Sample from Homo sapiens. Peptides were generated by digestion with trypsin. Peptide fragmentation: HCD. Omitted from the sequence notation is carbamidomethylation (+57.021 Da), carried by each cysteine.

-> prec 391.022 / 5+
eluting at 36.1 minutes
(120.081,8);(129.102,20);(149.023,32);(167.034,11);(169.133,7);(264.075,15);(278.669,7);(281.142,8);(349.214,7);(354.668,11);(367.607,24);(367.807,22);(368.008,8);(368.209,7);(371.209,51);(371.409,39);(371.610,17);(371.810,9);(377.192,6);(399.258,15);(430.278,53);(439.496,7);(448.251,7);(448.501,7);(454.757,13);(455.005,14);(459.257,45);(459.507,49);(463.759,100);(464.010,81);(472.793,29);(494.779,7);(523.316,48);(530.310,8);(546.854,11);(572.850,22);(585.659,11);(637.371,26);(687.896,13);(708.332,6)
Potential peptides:
#1 VPAAHTTEVTFLKPQRR - 99%
Modifications: none | Matched intensity: 36% | Protein: Protein cordon-bleu (COBL, O75128) | Organism: Homo sapiens
Fragment matches: F immonium 120.081 | a2 169.133 | y4(2+) 278.669 | y8(3+) 349.214 | y16(5+) 371.209 | y16(5+) M+1 371.409 | y16(5+) M+2 371.610 | y16(5+) M+3 371.810 | internal PAAH 377.192 | y6(2+) 399.258 | y7(2+) 472.793 | y8(2+) 523.316 | y9(2+) 572.850 | y15(3+) 585.659 | y10(2+) 637.371 | y11(2+) 687.896